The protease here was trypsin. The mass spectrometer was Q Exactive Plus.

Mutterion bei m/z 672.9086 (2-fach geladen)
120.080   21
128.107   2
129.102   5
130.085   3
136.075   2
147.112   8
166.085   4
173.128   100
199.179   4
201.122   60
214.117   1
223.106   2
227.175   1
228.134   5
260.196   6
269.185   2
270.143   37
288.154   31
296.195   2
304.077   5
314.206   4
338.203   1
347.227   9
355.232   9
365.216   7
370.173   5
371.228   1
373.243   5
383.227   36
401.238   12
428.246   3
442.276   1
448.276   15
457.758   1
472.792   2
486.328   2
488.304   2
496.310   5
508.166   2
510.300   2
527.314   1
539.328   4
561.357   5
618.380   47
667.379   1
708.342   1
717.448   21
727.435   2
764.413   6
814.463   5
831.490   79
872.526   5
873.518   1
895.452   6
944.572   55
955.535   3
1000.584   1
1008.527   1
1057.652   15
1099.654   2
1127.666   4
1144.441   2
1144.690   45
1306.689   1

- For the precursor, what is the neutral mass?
  With 1.00728 as the proton mass, (m/z − 1.00728) × 2 = 1343.803 Da.

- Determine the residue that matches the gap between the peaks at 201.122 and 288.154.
  The match is serine (S): gap 87.032, residue mass 87.032.

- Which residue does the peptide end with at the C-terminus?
  Lysine (K).

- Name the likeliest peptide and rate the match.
  1. SLSLINVGLTSLK, secure

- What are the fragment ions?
  173.128 [a_2+]; 831.490 [y_8+]; 201.122 [b_2+]; 944.572 [y_9+]; 618.380 [y_6+]; 1144.690 [y_11+]; 270.143 [b_3-H2O+]; 383.227 [b_4-H2O+]; 288.154 [b_3+]; 717.448 [y_7+]; 448.276 [y_4+]; 1057.652 [y_10+]; 401.238 [b_4+]; 347.227 [y_3+]; 147.112 [y_1+]; 260.196 [y_2+]; 228.134 [internal IN]; 129.102 [y_1-H2O+]; 561.357 [y_5+]; 373.243 [a_4+]; 814.463 [y_8-NH3+]; 496.310 [b_5-H2O+]; 199.179 [internal LI-CO]; 314.206 [internal LSL]; 1127.666 [y_11-NH3+]; 428.246 [internal SLIN]; 130.085 [y_1-NH3+]; 296.195 [internal LSL-H2O]; 472.792 [y_9++]; 727.435 [b_7+]; 371.228 [internal VGLT]; 214.117 [internal NV]; 227.175 [internal LI]

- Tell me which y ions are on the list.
  y1, y2, y3, y4, y5, y6, y7, y8, y9, y10 and y11.

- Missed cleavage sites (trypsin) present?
  No.

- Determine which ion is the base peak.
  The m/z 173.128 peak is a_2+, meaning the first 2 residues (SL), charge 1+, minus CO.